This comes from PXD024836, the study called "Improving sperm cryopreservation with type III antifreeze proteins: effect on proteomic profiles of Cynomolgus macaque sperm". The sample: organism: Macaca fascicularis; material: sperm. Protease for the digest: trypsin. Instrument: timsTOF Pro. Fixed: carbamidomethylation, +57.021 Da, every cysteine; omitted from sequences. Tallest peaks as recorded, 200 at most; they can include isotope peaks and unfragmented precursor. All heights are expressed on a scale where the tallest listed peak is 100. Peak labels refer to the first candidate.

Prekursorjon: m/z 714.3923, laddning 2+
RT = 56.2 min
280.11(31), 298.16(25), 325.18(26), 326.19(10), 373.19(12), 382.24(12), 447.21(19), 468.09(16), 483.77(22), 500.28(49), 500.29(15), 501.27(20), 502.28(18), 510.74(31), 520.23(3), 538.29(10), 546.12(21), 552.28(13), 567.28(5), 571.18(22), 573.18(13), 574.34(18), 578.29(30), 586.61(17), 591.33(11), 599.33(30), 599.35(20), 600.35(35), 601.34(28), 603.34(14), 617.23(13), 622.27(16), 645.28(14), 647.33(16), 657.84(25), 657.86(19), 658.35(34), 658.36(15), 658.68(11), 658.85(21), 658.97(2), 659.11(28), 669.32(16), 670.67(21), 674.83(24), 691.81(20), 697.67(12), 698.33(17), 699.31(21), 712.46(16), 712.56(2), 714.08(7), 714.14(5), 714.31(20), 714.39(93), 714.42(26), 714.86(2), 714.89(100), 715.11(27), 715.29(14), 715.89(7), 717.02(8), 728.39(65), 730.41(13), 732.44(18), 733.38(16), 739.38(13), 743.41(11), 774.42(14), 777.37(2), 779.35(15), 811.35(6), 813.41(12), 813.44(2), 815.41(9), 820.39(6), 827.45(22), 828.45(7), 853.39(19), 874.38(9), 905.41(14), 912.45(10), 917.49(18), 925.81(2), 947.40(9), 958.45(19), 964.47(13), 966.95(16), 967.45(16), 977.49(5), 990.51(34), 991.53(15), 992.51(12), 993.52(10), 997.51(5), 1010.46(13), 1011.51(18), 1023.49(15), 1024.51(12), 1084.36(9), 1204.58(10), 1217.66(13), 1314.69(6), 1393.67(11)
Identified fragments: {"325.18": "b4", "500.28": "y4", "501.27": "y4 M+1", "599.35": "y5", "601.34": "b6", "657.86": "y12^2+", "658.36": "y12^2+ M+1", "714.39": "prec^2+", "728.39": "y6", "827.45": "y7", "828.45": "y7 M+1", "990.51": "y8", "1217.66": "y11", "1314.69": "y12"}
Peptide call: LPGGLYVEVPLDR (almost certain)
Formula: C66H106N16O19
Precursor error: -8.4 ppm
Matched intensity: 23%
Order not shown by the fragments: P10-R13